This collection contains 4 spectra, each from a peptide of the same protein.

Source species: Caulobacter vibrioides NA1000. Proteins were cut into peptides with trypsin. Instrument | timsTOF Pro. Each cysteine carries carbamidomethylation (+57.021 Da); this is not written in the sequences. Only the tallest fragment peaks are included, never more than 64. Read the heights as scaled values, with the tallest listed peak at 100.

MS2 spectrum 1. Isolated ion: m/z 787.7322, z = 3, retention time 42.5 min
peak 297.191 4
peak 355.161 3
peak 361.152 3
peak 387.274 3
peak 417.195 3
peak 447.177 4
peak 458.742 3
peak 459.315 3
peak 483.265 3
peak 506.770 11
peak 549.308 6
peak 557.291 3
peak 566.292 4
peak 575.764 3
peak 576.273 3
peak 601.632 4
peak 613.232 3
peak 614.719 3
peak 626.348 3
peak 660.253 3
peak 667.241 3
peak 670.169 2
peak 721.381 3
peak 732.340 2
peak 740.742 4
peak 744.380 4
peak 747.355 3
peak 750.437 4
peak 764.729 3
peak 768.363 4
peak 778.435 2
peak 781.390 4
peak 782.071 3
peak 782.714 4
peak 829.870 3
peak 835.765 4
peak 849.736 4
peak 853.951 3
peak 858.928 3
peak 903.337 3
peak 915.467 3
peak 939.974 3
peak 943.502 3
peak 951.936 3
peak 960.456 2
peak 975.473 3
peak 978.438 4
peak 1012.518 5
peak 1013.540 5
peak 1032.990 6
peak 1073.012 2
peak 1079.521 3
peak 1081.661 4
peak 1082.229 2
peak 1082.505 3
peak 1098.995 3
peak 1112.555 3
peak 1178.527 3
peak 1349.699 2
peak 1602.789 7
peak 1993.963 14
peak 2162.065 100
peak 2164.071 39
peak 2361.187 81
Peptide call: AKPADYIDGFGLTPHEFDLVR
ID confidence: 0.99
Also possible: none
Explained peaks: y3+ (387.27) | y7+ (915.47) | y8+ (1012.52) | y8++ (506.77) | y9++ (557.29) | y13++ (744.38) | y14+ (1602.79) | y16++ (939.97) | y17+ (1993.96) | y18++ (1032.99) | y19+ (2162.07) | b3+ (297.19) | b5+ (483.27) | b13+ (1349.70) | y19-NH3++ (1073.01) | prec-NH3+++ (782.07) | prec+ (2361.19)

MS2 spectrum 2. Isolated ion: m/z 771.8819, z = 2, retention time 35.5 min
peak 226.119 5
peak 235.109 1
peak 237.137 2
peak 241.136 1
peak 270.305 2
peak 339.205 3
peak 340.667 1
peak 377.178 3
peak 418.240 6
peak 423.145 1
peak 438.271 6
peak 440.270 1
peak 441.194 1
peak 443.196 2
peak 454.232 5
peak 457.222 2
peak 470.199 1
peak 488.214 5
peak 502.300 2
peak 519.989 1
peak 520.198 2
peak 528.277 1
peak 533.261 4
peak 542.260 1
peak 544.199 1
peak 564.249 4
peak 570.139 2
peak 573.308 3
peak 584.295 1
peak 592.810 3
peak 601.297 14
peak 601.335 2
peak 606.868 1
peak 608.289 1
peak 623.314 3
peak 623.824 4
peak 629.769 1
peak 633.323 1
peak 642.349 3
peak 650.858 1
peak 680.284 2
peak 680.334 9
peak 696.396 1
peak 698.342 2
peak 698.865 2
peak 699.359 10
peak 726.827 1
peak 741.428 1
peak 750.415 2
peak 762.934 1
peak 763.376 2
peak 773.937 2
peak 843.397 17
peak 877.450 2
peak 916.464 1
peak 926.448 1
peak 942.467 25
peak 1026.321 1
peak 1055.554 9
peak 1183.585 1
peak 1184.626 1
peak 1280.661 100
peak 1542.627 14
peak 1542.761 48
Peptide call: FDPQIVYFDKDR
ID confidence: 0.99
Also possible: none
Explained peaks: y3+ (418.24) | y4+ (533.26) | y5+ (680.33) | y6+ (843.40) | y7+ (942.47) | y8+ (1055.55) | y8++ (528.28) | y10+ (1280.66) | y11++ (698.34) | b4+ (488.21) | b5+ (601.30) | b4-H2O+ (470.20) | a2+ (235.11) | prec-NH3++ (763.38) | prec+ (1542.76) | int. PQ (226.12) | int. PQI (339.21) | int. PQIV (438.27) | int. PQIVY (601.34)

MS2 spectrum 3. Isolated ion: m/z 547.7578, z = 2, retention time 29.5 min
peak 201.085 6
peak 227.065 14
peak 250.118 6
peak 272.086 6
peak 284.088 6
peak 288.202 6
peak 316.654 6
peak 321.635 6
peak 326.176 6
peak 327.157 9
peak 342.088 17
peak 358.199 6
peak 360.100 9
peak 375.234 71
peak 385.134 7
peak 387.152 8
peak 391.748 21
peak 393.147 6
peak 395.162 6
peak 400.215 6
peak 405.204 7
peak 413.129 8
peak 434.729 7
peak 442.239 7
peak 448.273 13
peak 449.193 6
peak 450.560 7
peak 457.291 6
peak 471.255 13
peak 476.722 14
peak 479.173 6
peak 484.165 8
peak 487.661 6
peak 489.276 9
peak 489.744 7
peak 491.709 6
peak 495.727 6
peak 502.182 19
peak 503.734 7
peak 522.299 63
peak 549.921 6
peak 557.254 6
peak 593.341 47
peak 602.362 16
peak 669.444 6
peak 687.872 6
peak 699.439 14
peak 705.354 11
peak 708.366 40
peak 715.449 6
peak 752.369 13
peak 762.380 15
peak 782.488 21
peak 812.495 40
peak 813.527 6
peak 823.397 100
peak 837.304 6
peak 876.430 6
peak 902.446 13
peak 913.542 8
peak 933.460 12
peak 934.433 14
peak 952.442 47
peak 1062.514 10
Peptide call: AAEDDAFSLR
ID confidence: 0.99
Also possible: none
Explained peaks: y2+ (288.20) | y3+ (375.23) | y4+ (522.30) | y5+ (593.34) | y6+ (708.37) | y7+ (823.40) | y8+ (952.44) | y8++ (476.72) | b4+ (387.15) | b5+ (502.18) | y8-H2O+ (934.43) | y9-NH3++ (503.73) | b5-H2O+ (484.17) | int. AE (201.09)

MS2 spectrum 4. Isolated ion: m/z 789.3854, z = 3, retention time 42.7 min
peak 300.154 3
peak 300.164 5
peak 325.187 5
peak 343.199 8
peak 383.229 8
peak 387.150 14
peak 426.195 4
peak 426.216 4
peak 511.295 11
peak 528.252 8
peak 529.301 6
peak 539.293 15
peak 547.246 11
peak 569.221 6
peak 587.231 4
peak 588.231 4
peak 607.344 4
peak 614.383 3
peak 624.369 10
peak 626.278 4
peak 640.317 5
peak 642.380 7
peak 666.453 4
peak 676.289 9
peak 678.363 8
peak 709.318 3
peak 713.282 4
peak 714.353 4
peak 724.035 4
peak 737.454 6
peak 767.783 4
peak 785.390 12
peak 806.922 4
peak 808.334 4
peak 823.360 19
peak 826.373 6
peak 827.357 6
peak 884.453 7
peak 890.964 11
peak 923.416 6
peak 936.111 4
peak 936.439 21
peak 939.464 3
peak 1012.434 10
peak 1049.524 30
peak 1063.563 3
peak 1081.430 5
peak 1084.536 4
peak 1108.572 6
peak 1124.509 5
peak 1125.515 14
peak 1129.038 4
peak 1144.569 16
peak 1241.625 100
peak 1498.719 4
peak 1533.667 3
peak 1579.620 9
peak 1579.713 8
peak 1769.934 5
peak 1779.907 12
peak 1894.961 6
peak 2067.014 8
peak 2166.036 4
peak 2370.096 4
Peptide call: AEVGDDPAAWLPPYVASVSEHR
ID confidence: 0.99
Also possible: none
Explained peaks: y4+ (528.25) | y6+ (714.35) | y7+ (785.39) | y8+ (884.45) | y10+ (1144.57) | y11+ (1241.63) | y16+ (1779.91) | y17+ (1894.96) | y19+ (2067.01) | y20+ (2166.04) | b3+ (300.15) | b6+ (587.23) | b10+ (1012.43) | b11+ (1125.52) | y17-NH3++ (939.46) | b6-H2O+ (569.22) | b9-H2O+ (808.33) | int. VGDD (387.15) | int. PAAW (426.22) | int. PAAWL (539.29)
Probable second peptide in the scan: SVLTQIIFEEENR (2+, m/z 789.41): y4+ (547.25) | b6+ (642.38) | y5+ (676.29) | y6+ (823.36) | y7+ (936.44) | y8+ (1049.52)

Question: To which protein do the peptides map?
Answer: Type IV secretion system protein virB4 (CCNA_02501, A0A0H3CAP0).

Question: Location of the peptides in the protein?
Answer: AAEDDAFSLR (300-309), FDPQIVYFDKDR (464-475), AKPADYIDGFGLTPHEFDLVR (704-724), AEVGDDPAAWLPPYVASVSEHR (773-794).

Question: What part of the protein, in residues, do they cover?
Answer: They cover 65 of 794 residues (8%).